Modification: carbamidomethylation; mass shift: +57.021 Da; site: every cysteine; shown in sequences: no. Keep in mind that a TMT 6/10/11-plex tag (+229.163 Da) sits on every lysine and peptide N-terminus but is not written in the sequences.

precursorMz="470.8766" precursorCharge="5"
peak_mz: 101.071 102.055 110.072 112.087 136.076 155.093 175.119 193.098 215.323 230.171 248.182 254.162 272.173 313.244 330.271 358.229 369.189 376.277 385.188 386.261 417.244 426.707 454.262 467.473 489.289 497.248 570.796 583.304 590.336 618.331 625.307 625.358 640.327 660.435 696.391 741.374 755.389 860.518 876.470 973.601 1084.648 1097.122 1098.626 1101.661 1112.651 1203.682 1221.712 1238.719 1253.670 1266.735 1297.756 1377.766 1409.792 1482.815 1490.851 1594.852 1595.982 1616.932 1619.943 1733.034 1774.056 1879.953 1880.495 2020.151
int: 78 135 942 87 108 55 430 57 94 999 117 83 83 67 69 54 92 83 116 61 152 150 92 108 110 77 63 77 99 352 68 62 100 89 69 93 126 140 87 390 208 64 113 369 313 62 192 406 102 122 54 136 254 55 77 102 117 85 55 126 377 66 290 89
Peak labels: y1 +R = 175.119, y3 +QK = 660.435, y5 +AE = 860.518, y6 +L = 973.601, y7 +Q = 1101.661, y8 +H = 1238.719, y9 +K = 1595.982, y10 +H = 1733.034, y13 +SAE = 2020.151, b3 +TSA = 489.289, b4 +E = 618.331, b5 +H = 755.389, b6 +K = 1112.651, b7²⁺ +H = 625.358, b7³⁺ = 417.244, b8 +Q = 1377.766, b9 +L = 1490.851, b5-H2O²⁺ = 369.189, a4 = 590.336, a6 = 1084.648, precursor-NH3⁵⁺ = 467.473, Q immonium = 101.071, E immonium = 102.055, H immonium = 110.072, R-NH3 immonium = 112.087, cleaved tag = 230.171
Proposed sequence: TSAEHKHQLAEQKR
Chance of being right: 99%
Formula: C93[13C]12H175N28[15N]3O29
Mass error: -0.8 ppm
Share of listed intensity explained: 61%
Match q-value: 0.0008
Source protein: E3 ubiquitin-protein ligase NRDP1 (RNF41, Q9H4P4)
Precursor neutral mass: 2349.347 Da
Stretches of unproven order: S2-A3, A10-E11, Q12-K13

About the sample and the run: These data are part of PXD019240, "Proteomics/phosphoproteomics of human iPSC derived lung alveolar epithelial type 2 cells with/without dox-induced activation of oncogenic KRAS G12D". Organism: Homo sapiens. Experimental condition: strain: iPSC line with NKX2-1 GFP and SFTPC tdTomato reporters; material: iPSC-derived alveolar epithelial type 2 cells; genotype: doxycycline-inducible KRAS G12D in AAVS1; extract: whole proteome; tmt mix: doxycycline vs vehicle. Peptides were generated by digestion with trypsin. Measured on Q Exactive HF-X. The software merged each recognised isotope cluster into one peak at charge 1.